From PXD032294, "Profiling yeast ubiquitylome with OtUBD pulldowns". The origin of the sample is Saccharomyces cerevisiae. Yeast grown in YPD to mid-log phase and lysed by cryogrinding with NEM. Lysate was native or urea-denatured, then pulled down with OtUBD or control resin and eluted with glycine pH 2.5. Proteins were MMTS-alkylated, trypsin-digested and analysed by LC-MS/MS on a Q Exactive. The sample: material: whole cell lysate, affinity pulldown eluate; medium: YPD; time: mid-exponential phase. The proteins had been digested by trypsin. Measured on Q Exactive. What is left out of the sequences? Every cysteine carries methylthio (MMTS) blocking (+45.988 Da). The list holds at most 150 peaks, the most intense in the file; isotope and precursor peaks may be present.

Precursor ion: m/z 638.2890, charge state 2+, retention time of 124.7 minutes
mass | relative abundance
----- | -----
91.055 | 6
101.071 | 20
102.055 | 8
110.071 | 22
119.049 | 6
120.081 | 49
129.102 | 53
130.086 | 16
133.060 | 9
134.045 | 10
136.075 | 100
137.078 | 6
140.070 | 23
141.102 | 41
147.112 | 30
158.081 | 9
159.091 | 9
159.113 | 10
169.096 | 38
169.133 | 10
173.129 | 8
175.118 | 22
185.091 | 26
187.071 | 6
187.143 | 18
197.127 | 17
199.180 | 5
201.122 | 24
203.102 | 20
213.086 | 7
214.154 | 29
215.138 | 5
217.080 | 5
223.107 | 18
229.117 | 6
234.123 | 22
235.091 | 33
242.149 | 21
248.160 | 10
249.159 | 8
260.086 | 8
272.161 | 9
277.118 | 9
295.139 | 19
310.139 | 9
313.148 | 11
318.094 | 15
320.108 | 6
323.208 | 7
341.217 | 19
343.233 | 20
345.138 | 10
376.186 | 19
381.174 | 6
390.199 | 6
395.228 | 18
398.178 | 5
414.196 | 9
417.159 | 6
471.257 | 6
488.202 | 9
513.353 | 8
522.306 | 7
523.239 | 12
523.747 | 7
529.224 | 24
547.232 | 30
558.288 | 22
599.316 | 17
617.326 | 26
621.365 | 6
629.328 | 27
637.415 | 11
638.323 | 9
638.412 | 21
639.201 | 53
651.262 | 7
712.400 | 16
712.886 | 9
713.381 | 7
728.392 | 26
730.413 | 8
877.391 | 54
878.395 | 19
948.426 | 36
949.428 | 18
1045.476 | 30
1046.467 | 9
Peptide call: ETPACVAYFTK [confident]
Modifications: only the fixed ones
Chemical formula: C57H86N12O17S2
Precursor mass error: -3.2 ppm
Protein match: Inositol hexakisphosphate and diphosphoinositol-pentakisphosphate kinase (VIP1, Q06685)
Organism: Saccharomyces cerevisiae
Ions assigned:
m/z 147.112: y1
m/z 248.160: y2
m/z 395.228: y3
m/z 558.288: y4
m/z 629.328: y5
m/z 728.392: y6
m/z 877.391: y7
m/z 948.426: y8
m/z 1045.476: y9
m/z 523.239: y9++
m/z 129.102: y1-H2O
m/z 130.086: y1-NH3
m/z 213.086: b2-H2O
m/z 310.139: b3-H2O
m/z 381.174: b4-H2O
m/z 102.055: a1
m/z 203.102: a2
m/z 318.094: internal PAC
m/z 320.108: internal ACV
m/z 417.159: internal PACV
m/z 651.262: internal PACVAY
m/z 120.081: Imm-F
m/z 136.075: Imm-Y
m/z 137.078: Imm-Y isotope
m/z 878.395: y7 isotope
m/z 949.428: y8 isotope